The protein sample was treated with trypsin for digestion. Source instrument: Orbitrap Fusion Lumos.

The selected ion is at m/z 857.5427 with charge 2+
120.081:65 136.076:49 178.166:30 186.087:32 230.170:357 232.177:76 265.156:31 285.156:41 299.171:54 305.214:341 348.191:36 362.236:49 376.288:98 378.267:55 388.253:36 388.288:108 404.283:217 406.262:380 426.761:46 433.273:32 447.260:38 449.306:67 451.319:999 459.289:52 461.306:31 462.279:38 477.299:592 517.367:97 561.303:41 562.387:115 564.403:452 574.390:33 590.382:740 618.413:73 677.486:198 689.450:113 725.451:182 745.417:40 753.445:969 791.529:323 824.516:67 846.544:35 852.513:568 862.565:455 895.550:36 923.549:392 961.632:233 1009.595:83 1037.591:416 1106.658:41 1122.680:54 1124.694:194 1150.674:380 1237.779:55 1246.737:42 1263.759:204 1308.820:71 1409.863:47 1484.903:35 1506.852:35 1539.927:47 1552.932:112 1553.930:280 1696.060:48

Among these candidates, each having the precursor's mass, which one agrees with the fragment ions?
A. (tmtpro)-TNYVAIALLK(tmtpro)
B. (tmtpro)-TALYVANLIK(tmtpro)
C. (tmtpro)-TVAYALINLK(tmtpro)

Pick B, (tmtpro)-TALYVANLIK(tmtpro).

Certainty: 99%
Peak labels:
mz,ion
136.076,Y immonium
186.087,AN internal
285.156,VAN internal
299.171,ANL internal
305.214,cleaved tag
348.191,ALY internal
378.267,a1
406.262,b1
447.260,ALYV internal
449.306,a2
451.319,y1
459.289,b2-H2O
477.299,b2
562.387,a3
564.403,y2
590.382,b3
677.486,y3
725.451,a4
753.445,b4
791.529,y4
824.516,a5
852.513,b5
862.565,y5
895.550,a6
923.549,b6
961.632,y6
1009.595,a7
1037.591,b7
1122.680,a8
1124.694,y7
1150.674,b8
1237.779,y8
1246.737,b9-NH3
1263.759,b9
1308.820,y9